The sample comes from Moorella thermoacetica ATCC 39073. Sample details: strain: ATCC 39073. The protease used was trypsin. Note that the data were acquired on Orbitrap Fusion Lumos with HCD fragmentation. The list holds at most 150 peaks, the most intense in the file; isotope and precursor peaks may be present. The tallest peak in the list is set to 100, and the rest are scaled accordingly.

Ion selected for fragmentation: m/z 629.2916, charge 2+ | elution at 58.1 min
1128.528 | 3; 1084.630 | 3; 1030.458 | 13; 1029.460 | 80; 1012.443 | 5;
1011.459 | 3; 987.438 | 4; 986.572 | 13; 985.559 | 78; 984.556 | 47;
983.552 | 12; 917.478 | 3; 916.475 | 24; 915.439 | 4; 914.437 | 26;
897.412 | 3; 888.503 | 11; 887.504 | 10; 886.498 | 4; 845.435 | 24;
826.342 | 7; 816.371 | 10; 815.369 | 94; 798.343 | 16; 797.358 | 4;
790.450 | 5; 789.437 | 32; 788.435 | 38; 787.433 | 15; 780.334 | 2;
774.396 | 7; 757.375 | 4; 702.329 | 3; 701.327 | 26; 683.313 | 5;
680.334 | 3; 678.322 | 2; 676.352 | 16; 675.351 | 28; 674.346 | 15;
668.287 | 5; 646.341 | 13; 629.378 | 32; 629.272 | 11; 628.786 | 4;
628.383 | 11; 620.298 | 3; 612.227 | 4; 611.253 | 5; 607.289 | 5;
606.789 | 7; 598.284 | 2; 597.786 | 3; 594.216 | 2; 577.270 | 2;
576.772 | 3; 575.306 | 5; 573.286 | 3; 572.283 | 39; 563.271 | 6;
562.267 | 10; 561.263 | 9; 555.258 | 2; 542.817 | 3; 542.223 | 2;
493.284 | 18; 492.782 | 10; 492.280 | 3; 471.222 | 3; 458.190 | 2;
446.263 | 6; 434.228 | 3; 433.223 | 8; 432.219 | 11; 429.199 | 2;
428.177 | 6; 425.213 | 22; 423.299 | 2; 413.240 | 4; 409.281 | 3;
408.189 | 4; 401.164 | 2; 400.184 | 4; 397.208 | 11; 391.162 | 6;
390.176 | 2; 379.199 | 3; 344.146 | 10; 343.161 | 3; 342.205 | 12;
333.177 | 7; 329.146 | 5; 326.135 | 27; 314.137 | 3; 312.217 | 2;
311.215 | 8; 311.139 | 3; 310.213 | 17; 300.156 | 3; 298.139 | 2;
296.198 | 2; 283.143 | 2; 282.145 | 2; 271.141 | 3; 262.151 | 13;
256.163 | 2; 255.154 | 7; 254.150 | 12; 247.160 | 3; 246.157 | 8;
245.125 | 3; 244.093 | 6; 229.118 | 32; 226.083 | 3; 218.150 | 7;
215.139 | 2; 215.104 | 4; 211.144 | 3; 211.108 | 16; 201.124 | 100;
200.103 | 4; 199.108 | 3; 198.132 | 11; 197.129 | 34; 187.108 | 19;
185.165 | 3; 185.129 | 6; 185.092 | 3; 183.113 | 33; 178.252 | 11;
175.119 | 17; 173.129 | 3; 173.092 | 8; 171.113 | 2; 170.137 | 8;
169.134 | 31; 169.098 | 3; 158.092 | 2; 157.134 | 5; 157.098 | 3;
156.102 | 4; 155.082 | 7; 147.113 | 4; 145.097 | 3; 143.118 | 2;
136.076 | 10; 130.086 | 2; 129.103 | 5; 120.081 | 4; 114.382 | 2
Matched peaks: {"175.12": "y1", "262.15": "y2", "425.21": "y3", "572.28": "y4", "701.33": "y5", "815.37": "y6", "408.19": "y6^2", "914.44": "y7", "1029.46": "y8", "1128.53": "y9", "229.12": "b2", "344.15": "b3", "158.09": "y1-NH3", "245.13": "y2-NH3", "555.26": "y4-NH3", "683.31": "y5-H2O", "797.36": "y6-H2O", "798.34": "y6-NH3", "897.41": "y7-NH3", "1011.46": "y8-H2O", "1012.44": "y8-NH3", "211.11": "b2-H2O", "326.14": "b3-H2O", "668.29": "b6-H2O", "201.12": "a2", "187.11": "internal VD-CO", "215.10": "internal VD", "226.08": "internal NE-H2O", "244.09": "internal NE", "283.14": "internal FY-CO", "311.14": "internal FY", "329.15": "internal DVN", "343.16": "internal VNE", "391.16": "internal NEF", "458.19": "internal DVNE", "120.08": "Imm-F", "136.08": "Imm-Y", "573.29": "y4 iso1", "702.33": "y5 iso1", "816.37": "y6 iso1", "915.44": "y7 iso1", "1030.46": "y8 iso1"}
Best hit: EVDVNEFYSR - 99%
PTMs: none; Chemical formula: C55H80N14O20; Monoisotopic mass: 1256.5673 Da; Precursor error: +1.0 ppm; Cleavages seen: 9 of 9
Probably co-isolated: DILAAQAEIDAK (2+), giving y1 147.11, y2 218.15, y3 333.18, b3 342.21, b4 413.24, y4 446.26, y5 575.31, y6 646.34, y7 774.40, y8 845.44, y9 916.48